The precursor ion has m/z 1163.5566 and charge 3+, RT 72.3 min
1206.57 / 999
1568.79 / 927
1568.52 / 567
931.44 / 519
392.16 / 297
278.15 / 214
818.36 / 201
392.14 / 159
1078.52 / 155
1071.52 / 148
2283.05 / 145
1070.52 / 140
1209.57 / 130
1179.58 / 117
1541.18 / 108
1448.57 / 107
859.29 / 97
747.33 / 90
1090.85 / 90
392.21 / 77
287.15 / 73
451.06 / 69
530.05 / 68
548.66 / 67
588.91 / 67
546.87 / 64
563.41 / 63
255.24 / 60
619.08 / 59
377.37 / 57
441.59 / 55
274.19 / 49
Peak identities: y2 +MK = 278.15, y9 = 1070.52, b5 = 747.33, b6 +A = 818.36, b7 +L = 931.44, b8 +F = 1078.52, b9 +Q = 1206.57, y9 M+1 = 1071.52
Peptide call: [Carbamidomethyl]-FRC[Carbamidomethyl]PEALFQPSFLGMESAGVHETTFNSIMK
Certainty: 0.35

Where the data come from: The analysed material came from Schistosoma mansoni. Conditions of this sample: material: esophageal fragment; time: adult, 45 days after mouse infection. Digestion enzyme: trypsin.